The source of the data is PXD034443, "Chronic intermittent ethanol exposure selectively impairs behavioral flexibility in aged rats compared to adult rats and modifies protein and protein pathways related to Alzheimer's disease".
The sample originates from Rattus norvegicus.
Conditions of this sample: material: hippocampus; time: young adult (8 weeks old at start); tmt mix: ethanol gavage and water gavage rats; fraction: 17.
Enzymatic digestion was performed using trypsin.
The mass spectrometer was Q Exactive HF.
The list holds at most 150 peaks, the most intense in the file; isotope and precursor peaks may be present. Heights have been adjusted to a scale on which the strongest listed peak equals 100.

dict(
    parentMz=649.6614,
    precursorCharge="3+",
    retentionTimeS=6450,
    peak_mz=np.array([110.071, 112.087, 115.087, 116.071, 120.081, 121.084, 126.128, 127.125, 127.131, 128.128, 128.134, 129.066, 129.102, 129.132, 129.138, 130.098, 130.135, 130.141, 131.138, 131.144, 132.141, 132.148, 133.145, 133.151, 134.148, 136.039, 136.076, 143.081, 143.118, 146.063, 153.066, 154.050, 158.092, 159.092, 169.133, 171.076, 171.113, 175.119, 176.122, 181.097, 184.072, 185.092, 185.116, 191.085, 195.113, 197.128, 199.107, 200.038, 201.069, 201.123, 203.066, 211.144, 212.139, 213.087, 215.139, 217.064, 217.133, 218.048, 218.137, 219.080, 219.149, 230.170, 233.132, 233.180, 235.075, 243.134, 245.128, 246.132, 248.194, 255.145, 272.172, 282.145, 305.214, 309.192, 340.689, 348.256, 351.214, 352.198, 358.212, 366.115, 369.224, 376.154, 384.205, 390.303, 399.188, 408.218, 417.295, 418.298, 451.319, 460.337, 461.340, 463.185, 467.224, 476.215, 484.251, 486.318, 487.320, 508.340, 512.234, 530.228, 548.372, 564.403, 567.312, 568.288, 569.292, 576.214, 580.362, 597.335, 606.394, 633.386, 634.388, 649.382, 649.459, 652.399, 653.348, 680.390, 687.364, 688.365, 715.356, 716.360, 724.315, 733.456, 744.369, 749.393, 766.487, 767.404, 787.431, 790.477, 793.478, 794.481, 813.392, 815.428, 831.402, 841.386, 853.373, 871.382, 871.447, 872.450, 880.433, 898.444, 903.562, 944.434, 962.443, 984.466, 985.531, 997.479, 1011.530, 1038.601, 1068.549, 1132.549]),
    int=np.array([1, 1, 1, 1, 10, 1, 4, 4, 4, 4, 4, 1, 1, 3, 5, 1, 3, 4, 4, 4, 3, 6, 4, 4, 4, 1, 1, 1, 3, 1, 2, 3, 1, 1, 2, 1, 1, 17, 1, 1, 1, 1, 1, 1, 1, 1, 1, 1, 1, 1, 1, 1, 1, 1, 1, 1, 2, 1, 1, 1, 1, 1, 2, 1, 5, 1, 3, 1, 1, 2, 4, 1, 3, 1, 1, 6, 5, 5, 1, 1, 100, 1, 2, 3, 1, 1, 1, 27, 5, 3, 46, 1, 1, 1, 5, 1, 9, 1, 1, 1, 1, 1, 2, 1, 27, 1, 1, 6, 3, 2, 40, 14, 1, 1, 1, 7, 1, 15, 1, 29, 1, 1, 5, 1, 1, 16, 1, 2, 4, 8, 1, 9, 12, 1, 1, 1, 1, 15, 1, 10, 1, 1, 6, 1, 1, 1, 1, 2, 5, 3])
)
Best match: (+304.21)-LC(+47.98)FVGLMSM(+15.99)IDPPR
Match probability: 90%
Alternative assignments: none
Modified residues: a TMTpro tag on the N-terminus, trioxidation on C2 and oxidation on M9
Formula: C78[13C]7H140N18[15N]2O25S3
Share of listed intensity explained: 67%
Cleavages seen: 13 of 13
Precursor neutral mass: 1945.962 Da
Residues whose order the peaks leave open: none
Interpreted peaks: Imm-R-NH3 (112.087), Imm-F (120.081), Imm-F 13C (121.084), tag reporter (126.128), tag reporter (127.125), tag reporter (127.131), tag reporter (128.128), tag reporter (128.134), tag reporter (129.132), tag reporter (129.138), tag reporter (130.135), tag reporter (130.141), tag reporter (131.138), tag reporter (131.144), tag reporter (132.141), tag reporter (132.148), tag reporter (133.145), tag reporter (133.151), tag reporter (134.148), GL-CO internal (143.118), y1-NH3 (158.092), GL internal (171.113), y1 (175.119), y1 13C (176.122), DP-CO internal (185.092), y3²⁺ (185.116), MS-CO internal (191.085), PP internal (195.113), MS-H2O internal (201.069), DP internal (213.087), SM(+15.99)-H2O internal (217.064), MS internal (219.080), SM(+15.99) internal (235.075), y2-NH3 (255.145), y2 (272.172), intact tag (305.214), y3-H2O (351.214), y3-NH3 (352.198), MSM(+15.99) internal (366.115), y3 (369.224), M(+15.99)ID internal (376.154), a1 (390.303), b1 (418.298), SM(+15.99)ID internal (463.185), y4-NH3 (467.224), y4 (484.251), b2 (569.292), y5 (597.335), a3 (688.365), b3 (716.360), y6 (744.369), y7-CH4SO (767.404), a4 (787.431), y7-H2O (813.392), b4 (815.428), y7 (831.402), b5 (872.450), y8-CH4SO (898.444), y8-H2O (944.434), y8 (962.443), b6 (985.531), y9-CH4SO (1011.530), y10-CH4SO (1068.549), y10 (1132.549)